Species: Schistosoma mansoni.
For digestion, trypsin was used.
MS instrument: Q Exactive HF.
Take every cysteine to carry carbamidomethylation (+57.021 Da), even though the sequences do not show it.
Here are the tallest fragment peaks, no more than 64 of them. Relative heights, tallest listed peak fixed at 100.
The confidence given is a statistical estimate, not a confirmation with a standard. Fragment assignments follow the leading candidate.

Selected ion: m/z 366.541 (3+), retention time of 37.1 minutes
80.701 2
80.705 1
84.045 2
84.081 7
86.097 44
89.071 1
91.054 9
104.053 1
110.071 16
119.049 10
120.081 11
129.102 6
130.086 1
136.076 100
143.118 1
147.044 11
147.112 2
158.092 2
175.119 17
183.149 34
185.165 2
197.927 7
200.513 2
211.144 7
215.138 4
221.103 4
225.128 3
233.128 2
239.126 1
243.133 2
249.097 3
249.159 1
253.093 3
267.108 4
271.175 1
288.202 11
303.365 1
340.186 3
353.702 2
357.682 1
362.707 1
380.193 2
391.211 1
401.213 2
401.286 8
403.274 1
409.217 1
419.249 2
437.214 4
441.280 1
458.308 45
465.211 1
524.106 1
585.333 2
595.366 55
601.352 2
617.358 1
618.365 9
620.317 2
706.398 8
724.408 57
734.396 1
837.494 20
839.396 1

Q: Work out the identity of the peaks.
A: {"y1 +R": 175.119, "y2 +I": 288.202, "y3 +I": 401.286, "y4 +G": 458.308, "y5 +H": 595.366, "y6 +E": 724.408, "y6++": 362.707, "y7 +I": 837.494, "y7++": 419.249, "y1-NH3": 158.092, "y2-NH3": 271.175, "y4-NH3": 441.280, "y6-H2O": 706.398, "y6-H2O++": 353.702, "a2": 233.128, "internal PI-CO": 183.149, "internal PI": 211.144, "internal IE-CO": 215.138, "internal IE": 243.133, "internal EH-H2O": 249.097, "internal EH": 267.108, "internal PIE": 340.186, "internal IEH": 380.193, "internal IEHG": 437.214, "imm E-H2O": 84.045, "imm L/I": 86.097, "imm H": 110.071, "imm Y": 136.076}

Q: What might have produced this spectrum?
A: YPIEHGIIR
Confidence in the match: 99%
Next best: none close

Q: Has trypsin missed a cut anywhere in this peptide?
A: Missed sites: 0.

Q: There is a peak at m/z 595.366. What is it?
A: The ion y5 accounts for m/z 595.366: the last 5 residues (HGIIR), charge 1+.

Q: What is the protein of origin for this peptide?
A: Actin, putative (G4LW08), residues 73 to 81.